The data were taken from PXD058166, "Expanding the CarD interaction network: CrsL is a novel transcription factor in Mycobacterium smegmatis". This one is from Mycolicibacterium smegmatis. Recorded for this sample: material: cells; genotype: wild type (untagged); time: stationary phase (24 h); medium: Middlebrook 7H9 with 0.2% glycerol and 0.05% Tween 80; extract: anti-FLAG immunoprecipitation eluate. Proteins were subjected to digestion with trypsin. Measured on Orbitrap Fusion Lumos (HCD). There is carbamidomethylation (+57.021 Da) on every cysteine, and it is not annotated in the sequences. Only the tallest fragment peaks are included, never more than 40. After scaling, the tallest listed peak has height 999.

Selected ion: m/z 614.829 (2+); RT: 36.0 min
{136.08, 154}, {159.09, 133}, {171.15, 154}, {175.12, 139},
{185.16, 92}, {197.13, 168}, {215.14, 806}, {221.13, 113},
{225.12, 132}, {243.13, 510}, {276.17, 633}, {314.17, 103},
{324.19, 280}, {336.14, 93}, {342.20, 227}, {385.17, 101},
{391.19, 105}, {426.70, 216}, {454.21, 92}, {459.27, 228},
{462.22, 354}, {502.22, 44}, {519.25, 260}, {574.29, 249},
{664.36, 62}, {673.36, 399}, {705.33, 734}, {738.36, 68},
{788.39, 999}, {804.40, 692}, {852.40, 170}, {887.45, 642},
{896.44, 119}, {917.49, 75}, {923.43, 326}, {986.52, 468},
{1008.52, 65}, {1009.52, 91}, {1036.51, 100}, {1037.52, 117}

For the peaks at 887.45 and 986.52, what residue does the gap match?
Delta = 99.07; match: valine (V) (residue mass 99.07).

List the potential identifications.
EIVVDVDNAVR [confident, 99%]

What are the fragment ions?
788.39	y7
215.14	a2
887.45	y8
243.13	b2
986.52	y9
673.36	y6
324.19	b3-H2O
574.29	y5
459.27	y4
342.20	b3
175.12	y1
225.12	b2-H2O
1037.52	b10-NH3
314.17	internal VVD
Probable co-eluting peptide: TGRPYYNAIVWQDTR (3+), giving y2 276.17, y3 391.19, y4 519.25, y5 705.33, b6 738.36, y6 804.40, b7 852.40, b8 923.43, b9 1036.51